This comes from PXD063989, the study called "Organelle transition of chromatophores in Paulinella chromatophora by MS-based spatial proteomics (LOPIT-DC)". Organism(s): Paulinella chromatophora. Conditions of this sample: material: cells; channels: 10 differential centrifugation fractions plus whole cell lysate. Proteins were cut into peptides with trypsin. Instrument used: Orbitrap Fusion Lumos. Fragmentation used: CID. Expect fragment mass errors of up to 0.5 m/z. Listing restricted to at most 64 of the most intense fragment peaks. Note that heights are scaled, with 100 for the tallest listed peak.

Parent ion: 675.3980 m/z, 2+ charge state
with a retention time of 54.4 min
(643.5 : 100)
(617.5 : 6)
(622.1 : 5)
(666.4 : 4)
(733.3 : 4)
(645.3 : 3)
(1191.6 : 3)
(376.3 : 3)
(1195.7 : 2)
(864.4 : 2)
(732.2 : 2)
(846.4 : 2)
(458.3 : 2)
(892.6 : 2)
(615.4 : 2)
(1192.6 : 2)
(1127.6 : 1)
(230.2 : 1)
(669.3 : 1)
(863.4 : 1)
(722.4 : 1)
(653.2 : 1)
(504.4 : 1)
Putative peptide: (+229.16)-GAM(+15.99)IDIGAK(+229.16)
Confidence: good
Calculated monoisotopic mass: 1348.7790 Da | Bond coverage: 3 of 8 | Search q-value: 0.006 | Neutral mass: 1348.781 Da
Peak labels: 376.3 -> y1; 504.4 -> y3; 617.5 -> y4; 733.3 -> b5; 846.4 -> b6; 666.4 -> p-H2O++